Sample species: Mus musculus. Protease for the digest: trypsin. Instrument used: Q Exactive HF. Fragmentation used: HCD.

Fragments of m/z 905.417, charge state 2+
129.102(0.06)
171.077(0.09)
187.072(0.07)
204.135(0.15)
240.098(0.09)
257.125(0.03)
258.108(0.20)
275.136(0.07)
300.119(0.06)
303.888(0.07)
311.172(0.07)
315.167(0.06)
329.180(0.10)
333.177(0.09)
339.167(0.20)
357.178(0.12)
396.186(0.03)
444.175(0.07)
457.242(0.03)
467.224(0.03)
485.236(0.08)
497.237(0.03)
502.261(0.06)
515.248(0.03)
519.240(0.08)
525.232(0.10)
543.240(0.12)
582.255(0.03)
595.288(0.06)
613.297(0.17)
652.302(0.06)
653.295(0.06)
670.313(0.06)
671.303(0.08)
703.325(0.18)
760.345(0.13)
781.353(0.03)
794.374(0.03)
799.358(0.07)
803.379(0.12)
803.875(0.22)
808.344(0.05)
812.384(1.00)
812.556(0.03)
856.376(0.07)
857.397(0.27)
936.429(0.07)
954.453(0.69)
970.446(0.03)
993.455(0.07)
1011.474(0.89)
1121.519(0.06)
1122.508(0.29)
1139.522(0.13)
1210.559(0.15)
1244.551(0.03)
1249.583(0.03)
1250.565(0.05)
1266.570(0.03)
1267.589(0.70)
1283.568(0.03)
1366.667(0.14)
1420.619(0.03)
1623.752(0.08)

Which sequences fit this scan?
GEP[Oxidation]GSVGAQGPPGPSGEEGK, probability 90%

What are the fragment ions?
812.384: y18(2+), 1011.474: y11, 1267.589: y14, 954.453: y10, 1122.508: y12-NH3, 857.397: y9, 803.875: y18-NH3(2+), 339.167: internal PGPS, 258.108: internal P[Oxidation]GS, 703.325: y7, 204.135: y2, 1210.559: y13, 1366.667: y15, 1139.522: y12, 760.345: y8, 803.379: y18-H2O(2+), 357.178: internal P[Oxidation]GSV, 543.240: b6, 525.232: b6-H2O, 240.098: internal P[Oxidation]GS-H2O, 171.077: internal P[Oxidation]G, 333.177: y3, 485.236: internal P[Oxidation]GSVGA, 671.303: b8, 519.240: y5, 1623.752: y18, 799.358: b9, 856.376: b10, 187.072: b2, 993.455: y11-H2O, 444.175: b5, 653.295: b8-H2O, 129.102: y1-H2O, 1121.519: y12-H2O, 300.119: b3, 315.167: y3-H2O, 1250.565: y14-NH3, 396.186: internal PGPSG, 582.255: b7-H2O, 257.125: internal GAQ, 497.237: y11-H2O(2+), 781.353: b9-H2O, 515.248: a6, 1249.583: y14-H2O

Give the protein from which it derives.
Collagen alpha-2(I) chain (Col1a2, Q01149), residues 367 to 386.

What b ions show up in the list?
b2, b3, b5, b6, b8, b9 and b10.

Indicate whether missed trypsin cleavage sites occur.
No site was missed.